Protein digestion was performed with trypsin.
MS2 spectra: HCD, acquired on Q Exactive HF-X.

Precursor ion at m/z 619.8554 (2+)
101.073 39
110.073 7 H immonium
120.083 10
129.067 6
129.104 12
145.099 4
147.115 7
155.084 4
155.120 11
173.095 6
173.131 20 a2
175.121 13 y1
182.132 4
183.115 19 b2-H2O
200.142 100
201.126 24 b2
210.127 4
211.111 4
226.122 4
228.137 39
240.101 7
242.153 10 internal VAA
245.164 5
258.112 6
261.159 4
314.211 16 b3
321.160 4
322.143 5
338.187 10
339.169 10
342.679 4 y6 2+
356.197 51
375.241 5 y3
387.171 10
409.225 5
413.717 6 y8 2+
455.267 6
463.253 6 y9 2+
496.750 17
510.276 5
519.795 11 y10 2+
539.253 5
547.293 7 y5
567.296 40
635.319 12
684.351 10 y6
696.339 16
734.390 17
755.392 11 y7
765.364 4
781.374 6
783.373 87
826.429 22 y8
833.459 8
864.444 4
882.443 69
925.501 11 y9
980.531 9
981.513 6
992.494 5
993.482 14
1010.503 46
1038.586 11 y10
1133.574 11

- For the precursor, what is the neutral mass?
  With 1.00728 as the proton mass, (m/z − 1.00728) × 2 = 1237.696 Da.

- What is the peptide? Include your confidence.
  1. TVLVAAHGN(deam)SLR (prob. 95%)

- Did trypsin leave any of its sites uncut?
  None were missed.

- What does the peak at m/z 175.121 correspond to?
  The signal at m/z 175.121 is annotated y1: the last residue (R), charge 1+.

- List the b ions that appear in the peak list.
  b2 and b3.

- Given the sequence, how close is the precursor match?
  The expected m/z is 619.8462, making the error +14.8 ppm.